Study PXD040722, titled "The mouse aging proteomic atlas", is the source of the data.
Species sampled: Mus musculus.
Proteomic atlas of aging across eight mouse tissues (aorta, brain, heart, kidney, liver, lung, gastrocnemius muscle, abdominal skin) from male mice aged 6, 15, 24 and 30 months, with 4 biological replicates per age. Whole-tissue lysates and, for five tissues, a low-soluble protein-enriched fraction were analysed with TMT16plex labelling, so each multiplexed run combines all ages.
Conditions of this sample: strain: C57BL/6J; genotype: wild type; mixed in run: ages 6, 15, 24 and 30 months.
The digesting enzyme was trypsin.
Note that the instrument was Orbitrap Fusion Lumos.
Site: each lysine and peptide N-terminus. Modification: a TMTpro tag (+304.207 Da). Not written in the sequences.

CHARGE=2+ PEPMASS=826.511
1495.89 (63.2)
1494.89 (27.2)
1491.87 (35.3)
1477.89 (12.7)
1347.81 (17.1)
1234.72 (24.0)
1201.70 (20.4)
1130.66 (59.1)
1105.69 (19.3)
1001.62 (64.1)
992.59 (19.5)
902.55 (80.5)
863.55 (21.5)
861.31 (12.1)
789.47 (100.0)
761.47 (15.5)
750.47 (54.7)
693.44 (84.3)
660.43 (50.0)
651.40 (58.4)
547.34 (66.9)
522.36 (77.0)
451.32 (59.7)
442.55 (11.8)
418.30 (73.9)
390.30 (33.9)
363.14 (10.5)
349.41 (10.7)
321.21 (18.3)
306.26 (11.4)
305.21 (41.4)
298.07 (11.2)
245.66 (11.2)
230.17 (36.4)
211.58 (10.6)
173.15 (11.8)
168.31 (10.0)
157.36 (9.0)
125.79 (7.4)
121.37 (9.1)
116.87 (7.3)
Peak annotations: 451.32: y1; 522.36: y2; 651.40: y3; 750.47: y4; 863.55: y5; 992.59: y6; 1105.69: y7; 1234.72: y8; 418.30: b1; 547.34: b2; 660.43: b3; 789.47: b4; 902.55: b5; 1001.62: b6; 1130.66: b7; 1201.70: b8; 390.30: a1; 761.47: a4; 305.21: whole tag
ID: IELELVEAK
Confidence: almost certain, 99%
Matched intensity: 68% | Bonds covered: 8 of 8 | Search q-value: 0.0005 | Protein: Titin (Ttn, A2ASS6) | Protein positions: 11299-11307 | Taxon: Mus musculus | Observed mass: 1651.007 Da